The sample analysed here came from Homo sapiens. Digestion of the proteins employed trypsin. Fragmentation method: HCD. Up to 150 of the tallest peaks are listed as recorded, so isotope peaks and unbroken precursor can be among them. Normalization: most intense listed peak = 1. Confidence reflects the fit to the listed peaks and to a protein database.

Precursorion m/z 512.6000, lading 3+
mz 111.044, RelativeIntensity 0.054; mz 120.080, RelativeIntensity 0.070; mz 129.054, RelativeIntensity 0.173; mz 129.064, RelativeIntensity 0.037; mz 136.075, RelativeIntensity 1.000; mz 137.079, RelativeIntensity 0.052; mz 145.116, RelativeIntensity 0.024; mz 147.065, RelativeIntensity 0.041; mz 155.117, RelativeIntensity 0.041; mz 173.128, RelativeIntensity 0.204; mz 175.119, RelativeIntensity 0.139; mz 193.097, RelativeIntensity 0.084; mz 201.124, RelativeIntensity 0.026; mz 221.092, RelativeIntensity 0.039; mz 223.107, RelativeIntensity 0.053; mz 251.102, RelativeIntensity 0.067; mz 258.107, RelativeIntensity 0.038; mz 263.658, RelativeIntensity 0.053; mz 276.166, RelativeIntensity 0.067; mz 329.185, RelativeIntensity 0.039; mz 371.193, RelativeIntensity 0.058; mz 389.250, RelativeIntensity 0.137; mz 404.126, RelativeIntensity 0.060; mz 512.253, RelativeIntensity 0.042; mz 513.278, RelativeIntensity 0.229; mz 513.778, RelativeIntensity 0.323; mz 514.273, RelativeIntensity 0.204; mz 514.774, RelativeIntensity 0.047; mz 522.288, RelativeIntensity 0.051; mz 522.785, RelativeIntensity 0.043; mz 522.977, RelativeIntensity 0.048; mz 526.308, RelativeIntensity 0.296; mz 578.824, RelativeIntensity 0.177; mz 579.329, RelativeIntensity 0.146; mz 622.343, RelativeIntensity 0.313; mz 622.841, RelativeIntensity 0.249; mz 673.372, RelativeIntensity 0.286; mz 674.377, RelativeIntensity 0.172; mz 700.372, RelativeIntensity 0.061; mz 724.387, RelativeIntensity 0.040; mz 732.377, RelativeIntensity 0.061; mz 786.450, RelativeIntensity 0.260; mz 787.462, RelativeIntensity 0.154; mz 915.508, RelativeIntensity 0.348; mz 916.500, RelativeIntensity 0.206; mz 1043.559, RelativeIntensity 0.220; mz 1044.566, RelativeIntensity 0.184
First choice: AGYSLQELFHLTR selected as M+1
Estimated confidence: probable, 90%
Modifications: none | Source protein: RNA polymerase II-associated protein 1 (RPAP1, Q9BWH6) | Taxon: Homo sapiens | Neutral mass: 1534.778 Da (M+1 peak) | Order not shown by the fragments: none
Peak assignments: 136.075 -> immonium Y | 915.508 -> y7 | 622.343 -> y10²⁺ | 526.308 -> y4 | 673.372 -> y5 | 786.450 -> y6 | 622.841 -> y10²⁺ 13C | 1043.559 -> y8 | 173.128 -> int SL-CO | 1044.566 -> y8 13C | 578.824 -> y9²⁺ | 674.377 -> y5 13C | 579.329 -> y9²⁺ 13C | 175.119 -> y1 | 389.250 -> y3 | 193.097 -> int GY-CO | 120.080 -> immonium F | 276.166 -> y2 | 251.102 -> int YS | 732.377 -> y12²⁺ | 371.193 -> int LQE | 223.107 -> int YS-CO | 263.658 -> y4²⁺ | 137.079 -> immonium Y 13C | 522.288 -> y8²⁺ | 522.785 -> y8²⁺ 13C | 221.092 -> int GY | 258.107 -> int QE | 129.064 -> b2 | 201.124 -> int SL